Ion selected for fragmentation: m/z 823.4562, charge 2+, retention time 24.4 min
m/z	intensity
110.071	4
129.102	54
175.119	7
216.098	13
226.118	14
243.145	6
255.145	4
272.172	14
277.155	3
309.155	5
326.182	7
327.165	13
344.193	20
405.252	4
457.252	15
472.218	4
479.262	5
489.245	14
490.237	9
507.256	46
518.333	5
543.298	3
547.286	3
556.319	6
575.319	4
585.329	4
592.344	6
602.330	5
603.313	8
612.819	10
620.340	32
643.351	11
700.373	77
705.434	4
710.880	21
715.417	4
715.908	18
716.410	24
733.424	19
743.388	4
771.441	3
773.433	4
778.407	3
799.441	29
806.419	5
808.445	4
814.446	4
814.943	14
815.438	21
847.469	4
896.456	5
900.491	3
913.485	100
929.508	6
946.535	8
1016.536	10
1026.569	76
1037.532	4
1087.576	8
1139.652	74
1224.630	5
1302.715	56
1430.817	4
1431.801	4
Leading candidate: TNKYLINVGSVGQPR 99%
Mods: none | Mass error: +1.9 ppm | Share of listed intensity explained: 82% | Source protein: Metallophosphoesterase (Amuc_1856, B2UN59) | Measured neutral mass: 1644.898 Da
Marked peaks:
y1	175.119
b2	216.098
internal QP	226.118
internal NK	243.145
y2-NH3	255.145
y2	272.172
internal YL	277.155
b3-H2O	326.182
b3-NH3	327.165
b3	344.193
internal KYL	405.252
y4	457.252
a4	479.262
b4-H2O	489.245
b4	507.256
internal KYLI	518.333
y5	556.319
a5	592.344
b5-H2O	602.330
b5-NH3	603.313
b5	620.340
y6	643.351
y7	700.373
a6	705.434
b6-H2O	715.417
y13++	715.908
y13++ 13C	716.410
b6	733.424
y8	799.441
prec-H2O++	814.446
prec-NH3++	814.943
prec-NH3++ 13C	815.438
b7	847.469
y9-NH3	896.456
y9	913.485
b8-NH3	929.508
b8	946.535
y10	1026.569
y11	1139.652
y12	1302.715
y13	1430.817

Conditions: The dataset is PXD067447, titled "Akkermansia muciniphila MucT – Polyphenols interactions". Sample origin: Akkermansia muciniphila ATCC BAA-835. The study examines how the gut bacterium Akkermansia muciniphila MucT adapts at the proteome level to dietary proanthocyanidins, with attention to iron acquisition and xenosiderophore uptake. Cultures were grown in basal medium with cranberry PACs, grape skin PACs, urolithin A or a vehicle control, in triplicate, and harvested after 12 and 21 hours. Sample conditions: strain: MucT (ATCC BAA-835); material: cells; medium: basal medium; treatment: vehicle control; time: 21 h. Enzyme used for proteolysis: trypsin. The instrument in this experiment was Orbitrap Exploris 480; ions were fragmented by HCD.